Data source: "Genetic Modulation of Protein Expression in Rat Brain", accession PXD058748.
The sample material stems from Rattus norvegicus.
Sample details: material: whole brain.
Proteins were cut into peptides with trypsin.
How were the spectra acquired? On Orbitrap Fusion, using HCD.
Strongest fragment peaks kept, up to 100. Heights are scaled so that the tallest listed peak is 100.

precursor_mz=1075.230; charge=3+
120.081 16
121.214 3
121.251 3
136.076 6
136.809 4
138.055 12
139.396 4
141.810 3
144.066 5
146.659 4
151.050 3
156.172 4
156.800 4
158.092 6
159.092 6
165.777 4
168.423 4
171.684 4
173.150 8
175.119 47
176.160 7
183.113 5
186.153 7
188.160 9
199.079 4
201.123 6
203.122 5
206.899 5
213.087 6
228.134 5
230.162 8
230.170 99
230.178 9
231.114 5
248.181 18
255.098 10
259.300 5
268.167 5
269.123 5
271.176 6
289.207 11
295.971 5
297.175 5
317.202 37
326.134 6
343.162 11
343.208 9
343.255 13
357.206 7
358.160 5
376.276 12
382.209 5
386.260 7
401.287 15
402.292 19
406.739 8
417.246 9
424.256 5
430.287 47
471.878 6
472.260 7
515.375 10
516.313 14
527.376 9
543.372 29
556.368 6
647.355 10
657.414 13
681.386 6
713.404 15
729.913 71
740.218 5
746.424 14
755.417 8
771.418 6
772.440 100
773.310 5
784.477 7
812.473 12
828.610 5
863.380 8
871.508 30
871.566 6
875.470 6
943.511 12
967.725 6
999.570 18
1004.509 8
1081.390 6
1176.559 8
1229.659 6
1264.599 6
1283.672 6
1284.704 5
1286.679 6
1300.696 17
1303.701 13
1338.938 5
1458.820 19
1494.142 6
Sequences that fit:
1) [TMT6plex]-SLLNDVQFGQFGDDPK[TMT6plex]EEVMVLER (confidence 0.99)
Explained intensity: 62%
Cleavages seen: 16 of 23
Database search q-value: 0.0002
Neutral mass: 3222.668 Da
Residues the ladder does not order: F8-D14, L22-E23
Peak assignments: b(5) at 772.440; cleaved tag at 230.170; y(10)^2 at 729.913; b(2) at 430.287; y(1) at 175.119; b(1) at 317.202; b(6) at 871.508; b(3) at 543.372; a(2) at 402.292; y(10) at 1458.820; b(7) at 999.570; immonium F at 120.081; int(PK[TMT6plex]EE) at 713.404; y(4) at 516.313; y(6) at 746.424; b(4) at 657.414; int(PK[TMT6plex]EEVM) at 943.511; int(PK[TMT6plex]EEV) at 812.473; int(LND) at 343.162; a(1) at 289.207; y(5) at 647.355; a(3) at 515.375; y(3) at 417.246; b(5)-NH3 at 755.417; y(8) at 1004.509; int(DP) at 213.087; y(9)^2 at 681.386; y(7) at 875.470; y(1)-NH3 at 158.092; int(VM) at 231.114; int(LN) at 228.134; int(EEV) at 358.160; int(VM-CO) at 203.122